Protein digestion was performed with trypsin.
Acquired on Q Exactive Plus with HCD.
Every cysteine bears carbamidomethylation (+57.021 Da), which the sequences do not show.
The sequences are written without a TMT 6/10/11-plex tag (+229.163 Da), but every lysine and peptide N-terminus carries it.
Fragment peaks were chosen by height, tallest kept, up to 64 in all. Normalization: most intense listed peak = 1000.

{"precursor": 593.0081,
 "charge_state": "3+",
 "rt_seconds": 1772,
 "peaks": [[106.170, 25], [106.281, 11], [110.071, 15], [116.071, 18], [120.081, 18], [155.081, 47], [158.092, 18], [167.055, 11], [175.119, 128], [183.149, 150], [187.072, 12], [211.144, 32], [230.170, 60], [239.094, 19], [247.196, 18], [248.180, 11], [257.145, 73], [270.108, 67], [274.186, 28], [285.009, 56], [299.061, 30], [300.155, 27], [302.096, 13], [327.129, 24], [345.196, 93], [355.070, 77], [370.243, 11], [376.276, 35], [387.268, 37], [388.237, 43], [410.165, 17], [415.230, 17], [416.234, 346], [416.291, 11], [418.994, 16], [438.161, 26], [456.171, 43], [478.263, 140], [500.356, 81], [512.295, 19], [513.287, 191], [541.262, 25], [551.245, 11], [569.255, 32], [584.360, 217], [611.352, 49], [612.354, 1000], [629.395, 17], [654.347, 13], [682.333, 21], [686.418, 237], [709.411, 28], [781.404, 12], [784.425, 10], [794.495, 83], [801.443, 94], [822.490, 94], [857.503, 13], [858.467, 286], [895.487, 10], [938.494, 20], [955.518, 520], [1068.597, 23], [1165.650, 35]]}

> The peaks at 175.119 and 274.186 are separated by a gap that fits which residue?
Measured gap 99.067 versus residue mass 99.068: a match to valine (V).

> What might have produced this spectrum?
DAPVPLPGDGELLVR
Assignment confidence: very strong

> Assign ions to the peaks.
y1 = 175.119, y2 = 274.186, y3 = 387.268, y4 = 500.356, y5 = 629.395, y6 = 686.418, y7 = 801.443, y8 = 858.467, y9 = 955.518, y9²⁺ = 478.263, y10 = 1068.597, y11 = 1165.650, b1 = 345.196, b2 = 416.234, b3 = 513.287, b4 = 612.354, b5 = 709.411, b6 = 822.490, y1-NH3 = 158.092, y3-NH3 = 370.243, y7-NH3 = 784.425, y9-NH3 = 938.494, a2 = 388.237, a4 = 584.360, a6 = 794.495, int. PG = 155.081, int. PL-CO = 183.149, int. GE = 187.072, int. PL = 211.144, int. PGD = 270.108, int. GEL = 300.155, int. DGE = 302.096, int. PGDG = 327.129, int. PGDGE = 456.171, int. PGDGEL = 569.255, cleaved tag = 230.170

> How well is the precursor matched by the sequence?
By calculation the m/z is 593.0068, which means an error of +2.3 ppm.

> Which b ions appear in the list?
b1, b2, b3, b4, b5 and b6.

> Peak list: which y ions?
y1, y2, y3, y4, y5, y6, y7, y8, y9, y10 and y11.

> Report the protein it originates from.
15-oxoprostaglandin 13-reductase (ZADH2, A0A8V0X9H6), residues 71 to 85.